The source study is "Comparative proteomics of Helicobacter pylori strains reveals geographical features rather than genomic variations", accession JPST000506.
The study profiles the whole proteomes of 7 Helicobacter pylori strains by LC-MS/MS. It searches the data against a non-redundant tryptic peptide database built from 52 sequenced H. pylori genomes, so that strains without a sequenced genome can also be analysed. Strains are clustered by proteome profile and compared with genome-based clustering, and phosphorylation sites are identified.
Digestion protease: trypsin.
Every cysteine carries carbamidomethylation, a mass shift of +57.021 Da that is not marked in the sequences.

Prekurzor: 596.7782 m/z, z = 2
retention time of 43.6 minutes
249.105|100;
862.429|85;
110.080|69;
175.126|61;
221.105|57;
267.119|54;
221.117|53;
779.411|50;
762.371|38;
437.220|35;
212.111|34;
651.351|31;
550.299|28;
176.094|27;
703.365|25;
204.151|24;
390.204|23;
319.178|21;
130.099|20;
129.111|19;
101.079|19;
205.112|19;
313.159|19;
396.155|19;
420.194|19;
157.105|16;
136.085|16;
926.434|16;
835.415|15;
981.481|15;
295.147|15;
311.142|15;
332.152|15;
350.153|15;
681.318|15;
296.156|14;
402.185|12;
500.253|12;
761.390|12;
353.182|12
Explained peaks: 390.204 is y6++, 420.194 is y3-NH3, 437.220 is y3, 550.299 is y4, 651.351 is y5, 761.390 is y6-H2O, 762.371 is y6-NH3, 779.411 is y6, 926.434 is y7
Peptide matches:
1) EHM[Oxidation]QTLFDR	99%
Formula: C50H77N15O17S | Precursor mass error: +6.4 ppm | Backbone bonds with an ion: 5 of 8 | Protein: Oxygen-independent coproporphyrinogen III oxidase (hemN, O25376) | Protein positions: 156-164 | Taxon: Helicobacter pylori | Neutral mass: 1191.542 Da